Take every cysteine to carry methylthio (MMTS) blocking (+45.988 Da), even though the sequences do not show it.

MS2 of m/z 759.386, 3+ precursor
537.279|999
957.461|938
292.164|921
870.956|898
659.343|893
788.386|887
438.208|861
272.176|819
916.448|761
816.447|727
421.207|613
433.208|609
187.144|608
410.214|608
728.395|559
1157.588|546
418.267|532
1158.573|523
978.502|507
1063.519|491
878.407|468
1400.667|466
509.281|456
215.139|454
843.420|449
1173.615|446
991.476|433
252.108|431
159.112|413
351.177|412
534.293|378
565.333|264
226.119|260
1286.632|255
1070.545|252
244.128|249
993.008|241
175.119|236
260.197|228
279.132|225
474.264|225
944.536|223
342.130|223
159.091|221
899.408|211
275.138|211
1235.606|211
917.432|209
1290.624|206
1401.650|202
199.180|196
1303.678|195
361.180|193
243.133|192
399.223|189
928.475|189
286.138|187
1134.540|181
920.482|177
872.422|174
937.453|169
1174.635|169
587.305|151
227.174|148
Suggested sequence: YKEIVDKNESLNDYFTGIK - 0.99
Elemental formula: C103H158N24O34
Monoisotopic mass: 2275.1372 Da
Protein's organism: Saccharomyces cerevisiae
Ions assigned: 159.112 y3++, 260.197 y2, 275.138 b2-NH3, 292.164 b2, 418.267 y4, 421.207 b3, 534.293 b4, 565.333 y5, 728.395 y6, 843.420 y7, 928.475 y16++, 957.461 y8, 993.008 y17++, 1070.545 y9, 1157.588 y10, 1286.632 y11, 1400.667 y12

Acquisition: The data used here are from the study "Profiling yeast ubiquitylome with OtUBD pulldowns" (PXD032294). The biological source of the sample is Saccharomyces cerevisiae. The sample: material: whole cell lysate, affinity pulldown eluate; medium: YPD; time: mid-exponential phase. Digest: trypsin. The peptides were measured on Q Exactive.